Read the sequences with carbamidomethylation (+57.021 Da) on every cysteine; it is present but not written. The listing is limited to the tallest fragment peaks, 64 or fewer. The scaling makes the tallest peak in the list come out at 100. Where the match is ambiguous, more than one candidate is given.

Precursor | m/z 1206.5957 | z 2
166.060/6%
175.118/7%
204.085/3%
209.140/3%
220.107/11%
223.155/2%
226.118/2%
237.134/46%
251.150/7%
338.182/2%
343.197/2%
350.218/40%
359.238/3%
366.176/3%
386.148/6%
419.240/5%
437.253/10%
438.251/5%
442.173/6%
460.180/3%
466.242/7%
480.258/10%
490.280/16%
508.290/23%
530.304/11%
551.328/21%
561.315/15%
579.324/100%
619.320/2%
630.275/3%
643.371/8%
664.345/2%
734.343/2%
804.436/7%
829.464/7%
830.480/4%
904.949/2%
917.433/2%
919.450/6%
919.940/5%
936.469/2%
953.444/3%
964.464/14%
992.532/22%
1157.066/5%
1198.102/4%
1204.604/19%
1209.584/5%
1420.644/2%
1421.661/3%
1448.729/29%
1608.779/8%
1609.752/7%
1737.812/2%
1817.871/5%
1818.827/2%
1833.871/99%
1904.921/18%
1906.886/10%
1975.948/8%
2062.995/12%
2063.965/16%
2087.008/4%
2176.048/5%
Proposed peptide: VHLSAAPQCPFPDYWLGNALR
Est. probability: 0.99
Mods: only the fixed ones
Calculated monoisotopic mass: 2411.1845 Da
Error: -3.2 ppm
Matched intensity: 80%
Order taken from the database: P7-Q8, P10-F11, P12-D13, W15-L16, G17-N18, A19-L20
Ion assignments:
175.118 → y1+
209.140 → a2+
223.155 → internal HL-CO
226.118 → internal PQ
237.134 → b2+
251.150 → internal HL
338.182 → internal HLS
343.197 → internal LSAA
350.218 → b3+
359.238 → y3+
386.148 → internal PQC
419.240 → b4-H2O+
437.253 → b4+
490.280 → b5-H2O+
508.290 → b5+
530.304 → y5+
551.328 → a6+
561.315 → b6-H2O+
579.324 → b6+
804.436 → b8+
829.464 → y7+
917.433 → y15++
936.469 → a9+
964.464 → b9+
992.532 → y8+
1157.066 → y20++
1198.102 → parent-NH3++
1204.604 → y10+
1420.644 → b13+
1448.729 → y12+
1608.779 → y13+
1833.871 → y15+
1904.921 → y16+
1975.948 → y17+
2062.995 → y18+
2176.048 → y19+

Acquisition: The origin of the sample is Musa AAB Group. Recorded for this sample: material: fruit pulp; extract: phenol extraction, ammonium acetate precipitation, tryptic digest. Proteins were digested with trypsin. Acquisition instrument: Q Exactive.